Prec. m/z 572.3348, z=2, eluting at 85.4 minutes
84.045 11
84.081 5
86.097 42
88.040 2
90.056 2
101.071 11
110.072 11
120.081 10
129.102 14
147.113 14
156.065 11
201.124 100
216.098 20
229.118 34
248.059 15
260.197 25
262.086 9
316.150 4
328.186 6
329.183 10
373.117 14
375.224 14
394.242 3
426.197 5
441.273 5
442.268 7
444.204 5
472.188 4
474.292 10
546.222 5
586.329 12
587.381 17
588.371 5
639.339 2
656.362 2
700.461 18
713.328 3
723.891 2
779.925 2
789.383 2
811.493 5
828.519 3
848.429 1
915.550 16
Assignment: DLSQILVDIK
Probability: 0.75
Other candidates: DISQILVDIK 0.25
Neutral mass: 1142.655 Da
Peak identities, assuming the first: 84.05 -> Imm-Q-NH3; 84.08 -> Imm-K-NH3; 86.10 -> Imm-L/I; 88.04 -> a1; 101.07 -> Imm-Q; 129.10 -> y1-H2O; 147.11 -> y1; 201.12 -> a2; 216.10 -> internal-SQ; 229.12 -> b2; 260.20 -> y2; 316.15 -> b3; 328.19 -> internal-LVD; 329.18 -> internal-LSQ; 375.22 -> y3; 426.20 -> b4-H2O; 441.27 -> internal-ILVD; 442.27 -> internal-LSQI; 444.20 -> b4; 474.29 -> y4; 587.38 -> y5; 700.46 -> y6; 811.49 -> y7-NH3; 828.52 -> y7; 915.55 -> y8

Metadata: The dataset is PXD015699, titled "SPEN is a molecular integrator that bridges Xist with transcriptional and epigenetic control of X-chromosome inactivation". The sample was obtained from Mus musculus. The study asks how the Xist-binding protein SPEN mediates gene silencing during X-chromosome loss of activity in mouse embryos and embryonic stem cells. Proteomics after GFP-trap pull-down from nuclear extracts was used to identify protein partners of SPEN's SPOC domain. Experimental condition: material: nuclear extract; extract: GFP-trap immunoprecipitate. Enzyme: trypsin. These are HCD spectra acquired on Q Exactive HF-X.